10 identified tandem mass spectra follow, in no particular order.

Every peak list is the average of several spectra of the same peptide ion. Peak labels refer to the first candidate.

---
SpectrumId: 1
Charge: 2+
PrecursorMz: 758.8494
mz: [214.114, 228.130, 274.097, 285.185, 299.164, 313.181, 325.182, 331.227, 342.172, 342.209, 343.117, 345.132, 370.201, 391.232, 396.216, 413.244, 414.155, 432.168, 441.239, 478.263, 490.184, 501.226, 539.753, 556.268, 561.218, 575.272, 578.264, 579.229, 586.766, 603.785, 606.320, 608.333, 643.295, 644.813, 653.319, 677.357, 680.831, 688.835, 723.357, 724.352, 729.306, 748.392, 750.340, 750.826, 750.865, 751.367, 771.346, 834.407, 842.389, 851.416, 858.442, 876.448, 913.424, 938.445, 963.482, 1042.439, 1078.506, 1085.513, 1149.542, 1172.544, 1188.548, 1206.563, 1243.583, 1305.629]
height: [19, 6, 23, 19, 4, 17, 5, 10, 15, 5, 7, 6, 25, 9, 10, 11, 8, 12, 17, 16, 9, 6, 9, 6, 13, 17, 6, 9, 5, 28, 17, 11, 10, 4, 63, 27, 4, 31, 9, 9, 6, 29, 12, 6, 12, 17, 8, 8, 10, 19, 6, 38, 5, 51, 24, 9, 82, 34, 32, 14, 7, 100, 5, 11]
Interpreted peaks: 331.227: y3, 608.333: y5, 723.357: y6, 851.416: y7, 938.445: y8, 1085.513: y9, 1172.544: y10, 1243.583: y11, 274.097: b3, 345.132: b4, 432.168: b5, 579.229: b6, 578.264: y10-NH3++, 414.155: b5-H2O, 561.218: b6-H2O
Ranking:
#1 SADASFSQDNYALK: 0.99
Elemental formula: C65H97N17O25

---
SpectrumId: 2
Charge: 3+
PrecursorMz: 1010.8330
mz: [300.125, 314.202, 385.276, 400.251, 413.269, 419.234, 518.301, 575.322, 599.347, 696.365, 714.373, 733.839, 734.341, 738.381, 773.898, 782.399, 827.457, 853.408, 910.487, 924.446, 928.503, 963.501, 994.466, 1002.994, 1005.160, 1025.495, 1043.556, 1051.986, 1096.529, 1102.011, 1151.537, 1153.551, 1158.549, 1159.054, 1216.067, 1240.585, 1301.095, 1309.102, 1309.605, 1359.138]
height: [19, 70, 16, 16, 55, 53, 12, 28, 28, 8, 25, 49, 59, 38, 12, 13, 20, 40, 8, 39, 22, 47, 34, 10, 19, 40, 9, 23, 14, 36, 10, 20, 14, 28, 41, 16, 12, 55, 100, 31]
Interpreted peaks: 419.234: y3, 518.301: y4, 575.322: y5, 738.381: y6, 853.408: y7, 924.446: y8, 1025.495: y9, 1096.529: y10, 1153.551: y11, 1240.585: y12, 733.839: y14++, 994.466: y19++, 1051.986: y20++, 1159.054: y22++, 1309.605: y24++, 1359.138: y25++, 314.202: b3, 413.269: b4, 599.347: b5, 714.373: b6, 827.457: b7, 928.503: b8, 1301.095: y24-NH3++, 696.365: b6-H2O, 910.487: b8-H2O, 773.898: b14-H2O++, 385.276: a4, 1005.160: precursor-NH3+++, 734.341: y14++ isotope
Ranking:
#1 SLLVWDLTN[Deamidated]PVHSTPESGATADYGVPFR: 0.99
Elemental formula: C137H204N34O44

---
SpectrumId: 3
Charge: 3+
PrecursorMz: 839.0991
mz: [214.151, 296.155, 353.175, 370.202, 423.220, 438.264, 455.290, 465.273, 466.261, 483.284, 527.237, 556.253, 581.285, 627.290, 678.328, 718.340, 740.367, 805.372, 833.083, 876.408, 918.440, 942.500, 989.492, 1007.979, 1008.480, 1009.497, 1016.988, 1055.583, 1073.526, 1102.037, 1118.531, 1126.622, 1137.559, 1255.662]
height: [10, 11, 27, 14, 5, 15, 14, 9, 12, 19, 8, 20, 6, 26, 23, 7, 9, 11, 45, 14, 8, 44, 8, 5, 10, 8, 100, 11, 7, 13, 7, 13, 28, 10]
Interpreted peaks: 423.220: y3, 581.285: y5, 718.340: y6, 805.372: y7, 876.408: y8, 989.492: y9, 1118.531: y10, 1016.988: y18++, 1073.526: y19++, 1102.037: y20++, 1137.559: y21++, 370.202: b4, 483.284: b5, 1007.979: y18-H2O++, 1008.480: y18-NH3++, 296.155: b3-NH3, 353.175: b4-NH3, 465.273: b5-H2O, 466.261: b5-NH3, 214.151: a2, 455.290: a5, 833.083: precursor-H2O+++, 527.237: internal-PTNVD
Ranking:
#1 QIAGLPTNVDFLQELASHSAFEK: 0.99
Elemental formula: C113H175N29O36

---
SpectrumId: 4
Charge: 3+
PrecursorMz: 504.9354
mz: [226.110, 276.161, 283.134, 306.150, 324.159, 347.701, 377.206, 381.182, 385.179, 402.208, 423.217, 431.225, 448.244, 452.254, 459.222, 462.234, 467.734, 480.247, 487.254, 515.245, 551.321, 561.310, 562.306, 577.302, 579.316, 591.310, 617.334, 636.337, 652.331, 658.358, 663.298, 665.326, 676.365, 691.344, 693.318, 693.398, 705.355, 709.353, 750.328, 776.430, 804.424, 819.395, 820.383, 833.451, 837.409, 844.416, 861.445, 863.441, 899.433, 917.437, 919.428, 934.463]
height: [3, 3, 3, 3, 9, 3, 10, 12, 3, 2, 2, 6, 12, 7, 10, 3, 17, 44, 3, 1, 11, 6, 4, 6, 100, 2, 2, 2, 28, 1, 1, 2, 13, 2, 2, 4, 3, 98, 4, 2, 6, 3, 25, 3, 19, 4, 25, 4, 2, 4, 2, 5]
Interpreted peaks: 276.161: y2, 377.206: y3, 448.244: y4, 652.331: y6, 709.353: y7, 837.409: y8, 934.463: y9, 467.734: y9++, 324.159: b3, 381.182: b4, 480.247: b5, 579.316: b6, 676.365: b7, 804.424: b8, 861.445: b9, 431.225: b9++, 487.254: y5-H2O, 691.344: y7-H2O, 819.395: y8-H2O, 820.383: y8-NH3, 917.437: y9-NH3, 459.222: y9-NH3++, 306.150: b3-H2O, 462.234: b5-H2O, 561.310: b6-H2O, 658.358: b7-H2O, 844.416: b9-NH3, 452.254: a5, 551.321: a6, 776.430: a8, 833.451: a9, 283.134: internal-PQG, 562.306: b6-H2O isotope
Ranking:
#1 SVHGVVPQGFGATTR: 0.99
Elemental formula: C66H105N21O20; From protein: Endochitinase B (CHIB, P29023); Taxon: Zea mays

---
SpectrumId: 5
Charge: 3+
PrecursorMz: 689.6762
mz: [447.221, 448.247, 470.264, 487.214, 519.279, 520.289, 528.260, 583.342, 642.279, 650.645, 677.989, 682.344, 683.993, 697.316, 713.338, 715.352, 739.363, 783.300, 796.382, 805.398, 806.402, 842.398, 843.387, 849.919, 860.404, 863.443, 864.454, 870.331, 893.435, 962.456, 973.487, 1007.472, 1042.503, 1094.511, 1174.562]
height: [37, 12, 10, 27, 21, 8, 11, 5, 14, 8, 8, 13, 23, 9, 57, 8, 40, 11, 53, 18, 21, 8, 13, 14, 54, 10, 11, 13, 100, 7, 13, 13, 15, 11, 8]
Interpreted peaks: 448.247: y4, 519.279: y5, 682.344: y6, 739.363: y7, 796.382: y8, 893.435: y9, 447.221: y9++, 1007.472: y10, 1094.511: y11, 528.260: b5, 713.338: b7, 860.404: b8, 973.487: b9, 1174.562: b11, 842.398: b8-H2O, 1042.503: b10-H2O, 683.993: precursor-NH3+++, 520.289: y5 isotope
Ranking:
#1 TPTEVNAFLSNPGGYATTAR: 0.99
Elemental formula: C90H139N25O31

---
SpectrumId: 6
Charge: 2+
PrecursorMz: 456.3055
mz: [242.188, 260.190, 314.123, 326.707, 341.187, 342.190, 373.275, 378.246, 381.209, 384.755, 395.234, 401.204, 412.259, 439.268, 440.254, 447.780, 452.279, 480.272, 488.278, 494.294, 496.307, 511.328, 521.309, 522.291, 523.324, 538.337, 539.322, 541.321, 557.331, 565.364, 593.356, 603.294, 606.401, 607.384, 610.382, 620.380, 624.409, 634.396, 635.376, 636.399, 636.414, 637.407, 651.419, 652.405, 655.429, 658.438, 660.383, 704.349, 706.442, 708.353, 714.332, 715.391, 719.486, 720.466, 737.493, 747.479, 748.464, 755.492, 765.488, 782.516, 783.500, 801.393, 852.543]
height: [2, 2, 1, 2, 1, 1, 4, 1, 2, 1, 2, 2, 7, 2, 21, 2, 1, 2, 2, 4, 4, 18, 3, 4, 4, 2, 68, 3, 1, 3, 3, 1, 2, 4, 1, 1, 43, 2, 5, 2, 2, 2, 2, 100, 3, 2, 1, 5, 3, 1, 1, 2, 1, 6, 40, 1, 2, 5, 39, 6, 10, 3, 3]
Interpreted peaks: 260.190: y2, 373.275: y3, 658.438: y6, 755.492: y7, 378.246: y7++, 341.187: b3, 440.254: b4, 539.322: b5, 652.405: b6, 326.707: b6++, 765.488: b7, 521.309: b5-H2O, 522.291: b5-NH3, 634.396: b6-H2O, 635.376: b6-NH3, 747.479: b7-H2O, 748.464: b7-NH3, 412.259: a4, 511.328: a5, 624.409: a6, 737.493: a7, 447.780: precursor-NH3++, 496.307: internal-PSVVL
Ranking:
#1 RPSVVLLK: 0.99
Elemental formula: C42H78N12O10

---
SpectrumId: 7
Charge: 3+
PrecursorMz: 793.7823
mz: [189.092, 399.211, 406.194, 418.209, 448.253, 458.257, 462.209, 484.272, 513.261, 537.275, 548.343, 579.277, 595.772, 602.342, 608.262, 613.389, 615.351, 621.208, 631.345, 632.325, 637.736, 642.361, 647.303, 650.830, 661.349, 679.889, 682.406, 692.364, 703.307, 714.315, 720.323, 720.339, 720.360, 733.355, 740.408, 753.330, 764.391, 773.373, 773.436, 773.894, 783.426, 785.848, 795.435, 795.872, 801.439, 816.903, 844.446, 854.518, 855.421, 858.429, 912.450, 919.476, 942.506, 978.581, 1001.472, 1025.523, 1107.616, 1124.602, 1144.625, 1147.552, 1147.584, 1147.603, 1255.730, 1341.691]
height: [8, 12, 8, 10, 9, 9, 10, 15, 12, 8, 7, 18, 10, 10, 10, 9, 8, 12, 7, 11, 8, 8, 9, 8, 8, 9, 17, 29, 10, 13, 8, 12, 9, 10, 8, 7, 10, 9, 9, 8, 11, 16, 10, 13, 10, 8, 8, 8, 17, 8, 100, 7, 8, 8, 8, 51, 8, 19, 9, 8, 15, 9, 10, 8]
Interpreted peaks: 579.277: y4, 692.364: y5, 855.421: y6, 912.450: y7, 1025.523: y8, 513.261: y8++, 1124.602: y9, 615.351: b6, 801.439: b7, 1255.730: b11, 484.272: b5-H2O, 783.426: b7-H2O, 773.436: a7, 406.194: internal-YIE
Ranking:
#1 SISTLIWIEVLVIGYIEFQR: 0.90
Elemental formula: C114H179N25O30

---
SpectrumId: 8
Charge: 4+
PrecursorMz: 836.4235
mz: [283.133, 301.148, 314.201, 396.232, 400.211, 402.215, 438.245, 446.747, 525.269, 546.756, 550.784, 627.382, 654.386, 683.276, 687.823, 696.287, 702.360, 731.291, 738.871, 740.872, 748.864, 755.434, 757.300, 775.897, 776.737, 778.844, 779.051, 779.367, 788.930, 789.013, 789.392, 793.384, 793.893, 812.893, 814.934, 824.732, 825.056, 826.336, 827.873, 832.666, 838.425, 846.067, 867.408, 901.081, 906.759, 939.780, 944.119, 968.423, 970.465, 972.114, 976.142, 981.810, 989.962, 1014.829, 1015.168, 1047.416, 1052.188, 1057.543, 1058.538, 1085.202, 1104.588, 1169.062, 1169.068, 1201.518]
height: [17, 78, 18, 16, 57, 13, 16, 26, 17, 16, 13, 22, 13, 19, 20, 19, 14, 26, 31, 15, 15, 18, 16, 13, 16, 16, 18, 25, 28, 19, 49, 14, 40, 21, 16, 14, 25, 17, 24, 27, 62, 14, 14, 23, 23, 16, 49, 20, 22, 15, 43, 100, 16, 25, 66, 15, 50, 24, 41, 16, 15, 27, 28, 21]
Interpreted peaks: 654.386: y6, 755.434: y7, 446.747: y8++, 738.871: y13++, 970.465: y18++, 779.051: y22+++, 824.732: y23+++, 944.119: y26+++, 981.810: y27+++, 1014.829: y28+++, 1057.543: y29+++, 793.384: y29++++, 301.148: b3, 400.211: b4, 702.360: b13++, 438.245: y8-NH3++, 283.133: b3-H2O, 779.367: b15-H2O++, 825.056: y23+++ isotope, 1015.168: y28+++ isotope
Ranking:
#1 TAQVIIMNHPGQIGN[Deamidated]GYAPVLDC[Carbamidomethyl]HTSHIAVK: 0.85
#2 something else: 0.15
Elemental formula: C146H232N42O44S2

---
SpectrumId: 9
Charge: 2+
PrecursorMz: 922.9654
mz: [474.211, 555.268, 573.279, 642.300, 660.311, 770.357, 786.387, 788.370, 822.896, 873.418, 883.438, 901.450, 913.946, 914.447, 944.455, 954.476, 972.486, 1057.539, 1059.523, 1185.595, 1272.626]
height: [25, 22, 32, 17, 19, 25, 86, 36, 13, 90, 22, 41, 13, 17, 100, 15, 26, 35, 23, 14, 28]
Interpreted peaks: 786.387: y7, 873.418: y8, 944.455: y9, 1057.539: y10, 1185.595: y11, 1272.626: y12, 822.896: y16++, 474.211: b5, 573.279: b6, 660.311: b7, 788.370: b8, 901.450: b9, 972.486: b10, 1059.523: b11, 555.268: b6-H2O, 642.300: b7-H2O, 770.357: b8-H2O, 883.438: b9-H2O, 954.476: b10-H2O, 913.946: precursor-H2O++, 914.447: precursor-NH3++
Ranking:
#1 SISADVSQIASPQDAEVK: 0.90
Elemental formula: C77H129N21O31

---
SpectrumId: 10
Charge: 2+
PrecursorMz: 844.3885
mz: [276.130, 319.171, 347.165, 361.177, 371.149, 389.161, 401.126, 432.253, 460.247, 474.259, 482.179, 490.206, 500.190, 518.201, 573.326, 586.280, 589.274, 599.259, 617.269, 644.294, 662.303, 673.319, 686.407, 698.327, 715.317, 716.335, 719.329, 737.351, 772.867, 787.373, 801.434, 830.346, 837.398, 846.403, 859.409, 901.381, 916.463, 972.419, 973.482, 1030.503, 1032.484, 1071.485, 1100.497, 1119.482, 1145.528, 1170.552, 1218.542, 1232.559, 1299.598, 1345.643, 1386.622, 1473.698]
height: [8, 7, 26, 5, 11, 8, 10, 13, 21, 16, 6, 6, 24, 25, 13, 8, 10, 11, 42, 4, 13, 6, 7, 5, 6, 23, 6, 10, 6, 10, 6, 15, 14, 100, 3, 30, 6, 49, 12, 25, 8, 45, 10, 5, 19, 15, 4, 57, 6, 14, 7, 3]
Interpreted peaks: 586.280: y4, 715.317: y5, 830.346: y6, 901.381: y7, 972.419: y8, 1071.485: y9, 1170.552: y10, 1299.598: y11, 1386.622: y12, 389.161: b4, 518.201: b5, 617.269: b6, 716.335: b7, 787.373: b8, 371.149: b4-H2O, 500.190: b5-H2O, 599.259: b6-H2O, 698.327: b7-H2O, 490.206: a5, 589.274: a6
Ranking:
#1 SDVSEVVAADEFEYK: 0.99
Elemental formula: C74H110N16O29

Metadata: Sample organism: Zea mays. Dissociation method: CID.